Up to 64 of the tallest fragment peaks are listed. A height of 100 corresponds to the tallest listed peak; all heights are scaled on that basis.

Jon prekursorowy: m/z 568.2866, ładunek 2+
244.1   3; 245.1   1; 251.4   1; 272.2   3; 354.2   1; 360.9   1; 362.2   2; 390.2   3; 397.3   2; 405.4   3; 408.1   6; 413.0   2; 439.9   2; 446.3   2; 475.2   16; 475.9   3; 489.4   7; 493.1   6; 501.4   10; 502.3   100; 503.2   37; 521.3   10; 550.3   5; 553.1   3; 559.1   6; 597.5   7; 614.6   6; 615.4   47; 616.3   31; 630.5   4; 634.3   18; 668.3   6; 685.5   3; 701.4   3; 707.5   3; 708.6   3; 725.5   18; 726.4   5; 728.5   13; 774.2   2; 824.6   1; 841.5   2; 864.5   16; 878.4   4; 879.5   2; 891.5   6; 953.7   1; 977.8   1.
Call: EDYILPGYR[Label:13C(6)15N(4)], near certain, 99%
Mods: a heavy SILAC label on R9
Elemental formula: C46[13C]6H76N8[15N]4O16
Precursor mass error: +0.1 ppm
Explained intensity: 56%
Protein: Pyruvate dehydrogenase E1 component subunit alpha (pdhA, P60089)
Location: 97-105
Interpreted peaks: 405.4 y3 | 502.3 y4 | 615.4 y5 | 728.5 y6 | 891.5 y7 | 446.3 y7(2+) | 408.1 b3 | 521.3 b4 | 634.3 b5 | 390.2 b3-H2O | 503.2 y4 M+1

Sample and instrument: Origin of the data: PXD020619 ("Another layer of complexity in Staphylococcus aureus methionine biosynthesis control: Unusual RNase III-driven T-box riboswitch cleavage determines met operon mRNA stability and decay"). Taxonomy: Staphylococcus aureus subsp. aureus str. Newman. The sample: strain: Newman; material: cells; medium: chemically defined medium without methionine; treatment: methionine addition after methionine deprivation; dose: 10 mM methionine. Digestion of the proteins employed trypsin. Fragment masses are of low resolution, good to about 0.5 m/z.